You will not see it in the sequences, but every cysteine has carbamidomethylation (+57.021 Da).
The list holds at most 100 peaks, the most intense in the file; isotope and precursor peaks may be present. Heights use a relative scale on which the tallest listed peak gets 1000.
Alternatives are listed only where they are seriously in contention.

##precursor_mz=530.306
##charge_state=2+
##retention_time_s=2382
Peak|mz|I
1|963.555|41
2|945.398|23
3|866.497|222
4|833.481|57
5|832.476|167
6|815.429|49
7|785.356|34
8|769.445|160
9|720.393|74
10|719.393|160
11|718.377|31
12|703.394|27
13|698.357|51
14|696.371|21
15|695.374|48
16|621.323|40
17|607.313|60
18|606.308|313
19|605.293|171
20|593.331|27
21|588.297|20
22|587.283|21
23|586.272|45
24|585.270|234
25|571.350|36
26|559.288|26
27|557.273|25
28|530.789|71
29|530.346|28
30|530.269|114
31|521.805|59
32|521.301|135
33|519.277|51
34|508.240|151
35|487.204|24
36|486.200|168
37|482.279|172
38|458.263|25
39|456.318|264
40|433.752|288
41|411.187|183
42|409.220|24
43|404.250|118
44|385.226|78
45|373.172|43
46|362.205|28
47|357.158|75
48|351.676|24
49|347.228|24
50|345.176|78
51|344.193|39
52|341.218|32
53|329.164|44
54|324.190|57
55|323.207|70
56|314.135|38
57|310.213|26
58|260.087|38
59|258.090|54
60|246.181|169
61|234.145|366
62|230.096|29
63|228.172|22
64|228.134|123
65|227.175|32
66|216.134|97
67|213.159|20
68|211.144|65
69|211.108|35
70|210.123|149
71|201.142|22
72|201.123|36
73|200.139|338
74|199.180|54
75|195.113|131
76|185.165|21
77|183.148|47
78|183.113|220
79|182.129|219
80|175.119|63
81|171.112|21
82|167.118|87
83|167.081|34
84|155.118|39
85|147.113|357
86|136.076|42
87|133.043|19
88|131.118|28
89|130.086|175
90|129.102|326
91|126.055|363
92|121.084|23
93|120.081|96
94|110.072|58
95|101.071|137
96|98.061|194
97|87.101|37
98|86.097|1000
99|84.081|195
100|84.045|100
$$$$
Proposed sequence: QVLLSDGISK 99%
Modified residues: none
Chemical formula: C46H82N12O16
Theoretical neutral mass: 1058.5972 Da
Share of listed intensity explained: 52%
Bond coverage: 8 of 9
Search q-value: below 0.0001
Annotated peaks:
m/z 84.05: immonium Q-NH3
m/z 84.08: immonium K-NH3
m/z 86.10: immonium L/I
m/z 87.10: immonium L/I M+1
m/z 101.07: a1
m/z 129.10: y1-H2O
m/z 130.09: y1-NH3
m/z 147.11: y1
m/z 171.11: GI internal
m/z 183.11: LS-H2O internal
m/z 185.17: VL-CO internal
m/z 199.18: LL-CO internal
m/z 200.14: a2
m/z 201.12: LS internal
m/z 201.14: a2 M+1
m/z 210.12: b2-H2O
m/z 211.11: b2-NH3
m/z 213.16: VL internal
m/z 216.13: y2-H2O
m/z 227.18: LL internal
m/z 228.13: b2
m/z 234.15: y2
m/z 260.09: SDG internal
m/z 323.21: b3-H2O
m/z 324.19: b3-NH3
m/z 341.22: b3
m/z 347.23: y3
m/z 373.17: LSDG internal
m/z 404.25: y4
m/z 519.28: y5
m/z 521.30: precursor-H2O 2+
m/z 521.81: precursor-H2O 2+ M+1
m/z 588.30: y6-H2O
m/z 606.31: y6
m/z 607.31: y6 M+1
m/z 695.37: b7-H2O
m/z 696.37: b7-H2O M+1
m/z 719.39: y7
m/z 720.39: y7 M+1
m/z 832.48: y8
m/z 833.48: y8 M+1

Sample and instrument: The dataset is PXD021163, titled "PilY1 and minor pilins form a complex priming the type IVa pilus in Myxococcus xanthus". Sample origin: Myxococcus xanthus DK 1622. Conditions of this sample: strain: DK1622 derivative. Proteins were digested with trypsin. The spectra were recorded on Q Exactive.